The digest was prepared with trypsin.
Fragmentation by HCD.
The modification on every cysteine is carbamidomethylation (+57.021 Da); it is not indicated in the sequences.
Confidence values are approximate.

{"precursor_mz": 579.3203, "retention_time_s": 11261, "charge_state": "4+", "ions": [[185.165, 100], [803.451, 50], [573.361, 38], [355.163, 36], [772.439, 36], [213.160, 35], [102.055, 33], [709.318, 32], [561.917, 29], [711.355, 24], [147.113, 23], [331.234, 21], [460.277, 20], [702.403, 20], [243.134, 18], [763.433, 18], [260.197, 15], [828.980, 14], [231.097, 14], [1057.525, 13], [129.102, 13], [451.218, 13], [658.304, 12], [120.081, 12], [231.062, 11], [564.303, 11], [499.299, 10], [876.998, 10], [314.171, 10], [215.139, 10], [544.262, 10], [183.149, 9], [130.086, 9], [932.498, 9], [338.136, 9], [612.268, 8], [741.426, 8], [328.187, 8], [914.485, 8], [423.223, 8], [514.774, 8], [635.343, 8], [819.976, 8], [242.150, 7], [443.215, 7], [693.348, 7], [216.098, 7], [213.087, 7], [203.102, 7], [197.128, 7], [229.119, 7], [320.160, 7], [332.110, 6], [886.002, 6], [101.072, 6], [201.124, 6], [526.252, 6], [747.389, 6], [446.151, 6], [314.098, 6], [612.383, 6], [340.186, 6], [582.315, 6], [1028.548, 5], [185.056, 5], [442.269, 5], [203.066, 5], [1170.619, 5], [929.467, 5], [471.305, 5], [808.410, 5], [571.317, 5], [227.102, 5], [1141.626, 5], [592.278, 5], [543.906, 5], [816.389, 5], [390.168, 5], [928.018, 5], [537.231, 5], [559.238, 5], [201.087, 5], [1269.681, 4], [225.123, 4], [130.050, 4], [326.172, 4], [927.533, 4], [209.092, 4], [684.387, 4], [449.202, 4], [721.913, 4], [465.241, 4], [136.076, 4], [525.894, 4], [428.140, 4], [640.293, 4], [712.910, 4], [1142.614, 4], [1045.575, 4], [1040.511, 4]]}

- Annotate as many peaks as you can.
  - 147.11: y(1)+ +K
- 260.20: y(2)+ +L
- 331.23: y(3)+ +A
- 460.28: y(4)+ +E
- 573.36: y(5)+ +I
- 702.40: y(6)+ +E
- 803.45: y(7)+ +T
- 932.50: y(8)+ +E
- 1045.58: y(9)+ +L
- 721.91: y(12)++ +RLQ
- 772.44: y(13)++ +T
- 828.98: y(14)++ +I
- 886.00: y(15)++ +N
- 213.16: b(2)+ +VI
- 328.19: b(3)+ +D
- 443.22: b(4)+ +D
- 544.26: b(5)+ +T
- 658.30: b(6)+ +N
- 514.77: b(9)++ +ITR
- 1141.63: b(10)+ +L
- 571.32: b(10)++
- 1269.68: b(11)+ +Q
- 635.34: b(11)++
- 129.10: y(1)-H2O+
- 130.09: y(1)-NH3+
- 442.27: y(4)-H2O+
- 684.39: y(6)-H2O+
- 914.49: y(8)-H2O+
- 712.91: y(12)-H2O++
- 763.43: y(13)-H2O++
- 819.98: y(14)-H2O++
- 877.00: y(15)-H2O++
- 928.02: y(16)-NH3++
- 526.25: b(5)-H2O+
- 640.29: b(6)-H2O+
- 185.17: a(2)+
- 197.13: internal-IT-H2O
- 201.09: internal-EA
- 201.12: internal-ID-CO
- 203.07: internal-DD-CO
- 203.10: internal-ET-CO
- 213.09: internal-ET-H2O
- 215.14: internal-IT
- 216.10: internal-TN
- 225.12: internal-LE-H2O
- 229.12: internal-ID
- 231.06: internal-DD
- 231.10: internal-ET
- 242.15: internal-LQ
- 243.13: internal-LE
- 314.10: internal-DDT-H2O
- 314.17: internal-IEA
- 332.11: internal-DDT
- 446.15: internal-DDTN
- 499.30: internal-TRLQ
- 101.07: imm(Q)
- 102.06: imm(E)

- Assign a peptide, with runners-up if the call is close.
  1) VIDDTNITRLQLETEIEALK, 0.99

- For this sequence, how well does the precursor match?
  The m/z calculates to 579.3180, so the error is +4.0 ppm.

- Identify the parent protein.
  Keratin, type I cytoskeletal 18 (KRT18, P05783), residues 188 to 207.

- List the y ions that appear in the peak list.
  y1, y2, y3, y4, y5, y6, y7, y8, y9, y12, y13, y14 and y15.

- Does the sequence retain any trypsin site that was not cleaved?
  1, on the C-terminal side of R9.